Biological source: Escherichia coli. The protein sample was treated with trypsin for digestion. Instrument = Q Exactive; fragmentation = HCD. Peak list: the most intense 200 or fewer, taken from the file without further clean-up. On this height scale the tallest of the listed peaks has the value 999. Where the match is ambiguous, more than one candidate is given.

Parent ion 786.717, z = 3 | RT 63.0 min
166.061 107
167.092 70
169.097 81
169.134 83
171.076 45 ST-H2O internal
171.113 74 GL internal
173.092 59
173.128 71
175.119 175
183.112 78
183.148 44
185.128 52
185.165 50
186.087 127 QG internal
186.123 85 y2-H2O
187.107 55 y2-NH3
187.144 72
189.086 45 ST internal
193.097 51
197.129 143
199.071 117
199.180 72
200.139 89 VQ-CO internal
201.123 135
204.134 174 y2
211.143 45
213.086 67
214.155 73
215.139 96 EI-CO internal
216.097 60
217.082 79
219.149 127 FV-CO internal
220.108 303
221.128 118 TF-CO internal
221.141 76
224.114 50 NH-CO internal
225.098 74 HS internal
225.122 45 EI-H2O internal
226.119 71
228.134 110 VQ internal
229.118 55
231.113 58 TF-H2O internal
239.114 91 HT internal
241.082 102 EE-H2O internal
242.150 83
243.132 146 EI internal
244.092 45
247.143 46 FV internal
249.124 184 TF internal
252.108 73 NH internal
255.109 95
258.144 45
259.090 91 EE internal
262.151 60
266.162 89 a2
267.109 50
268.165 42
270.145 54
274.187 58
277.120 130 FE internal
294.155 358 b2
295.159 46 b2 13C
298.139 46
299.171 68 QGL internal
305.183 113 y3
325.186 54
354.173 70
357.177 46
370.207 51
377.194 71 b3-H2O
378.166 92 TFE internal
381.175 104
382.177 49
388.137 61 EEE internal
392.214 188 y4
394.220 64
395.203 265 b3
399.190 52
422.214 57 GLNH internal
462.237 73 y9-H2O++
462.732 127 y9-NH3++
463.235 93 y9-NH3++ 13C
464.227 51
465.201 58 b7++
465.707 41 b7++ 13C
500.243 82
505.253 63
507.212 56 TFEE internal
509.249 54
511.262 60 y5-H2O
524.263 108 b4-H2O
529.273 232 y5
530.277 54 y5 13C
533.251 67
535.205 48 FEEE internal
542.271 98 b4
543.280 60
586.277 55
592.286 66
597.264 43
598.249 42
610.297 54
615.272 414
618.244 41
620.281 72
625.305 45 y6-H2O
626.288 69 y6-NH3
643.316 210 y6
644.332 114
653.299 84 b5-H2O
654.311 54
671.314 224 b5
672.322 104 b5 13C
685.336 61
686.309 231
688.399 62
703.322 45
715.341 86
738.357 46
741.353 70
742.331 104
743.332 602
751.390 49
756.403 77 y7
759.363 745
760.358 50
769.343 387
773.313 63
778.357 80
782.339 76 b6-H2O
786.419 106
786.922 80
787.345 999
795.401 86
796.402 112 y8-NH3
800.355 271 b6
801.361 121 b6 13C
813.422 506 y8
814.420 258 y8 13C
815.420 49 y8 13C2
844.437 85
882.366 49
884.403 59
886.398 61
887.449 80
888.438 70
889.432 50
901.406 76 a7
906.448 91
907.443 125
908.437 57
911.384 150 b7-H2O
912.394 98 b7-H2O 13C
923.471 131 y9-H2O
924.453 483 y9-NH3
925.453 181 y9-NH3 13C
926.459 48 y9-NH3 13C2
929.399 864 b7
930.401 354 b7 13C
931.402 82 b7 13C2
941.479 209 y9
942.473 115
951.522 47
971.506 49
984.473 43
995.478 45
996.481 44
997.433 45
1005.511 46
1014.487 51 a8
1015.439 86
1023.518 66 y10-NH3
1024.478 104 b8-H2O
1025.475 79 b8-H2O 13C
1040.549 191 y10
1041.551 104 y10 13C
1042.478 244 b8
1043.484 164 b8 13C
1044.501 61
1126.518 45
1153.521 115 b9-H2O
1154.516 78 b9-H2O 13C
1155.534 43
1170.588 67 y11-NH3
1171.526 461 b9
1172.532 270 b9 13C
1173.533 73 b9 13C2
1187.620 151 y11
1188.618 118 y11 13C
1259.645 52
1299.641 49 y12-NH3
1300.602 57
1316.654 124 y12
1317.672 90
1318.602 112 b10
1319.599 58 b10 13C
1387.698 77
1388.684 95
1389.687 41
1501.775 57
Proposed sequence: [Carbamidomethyl]-VHTFEEEIEFVQGLNHSTGK (toss-up, 60%) or VH[Carbamidomethyl]TFEEEIEFVQGLNHSTGK (long shot, 15%)
Precursor neutral mass: 2357.129 Da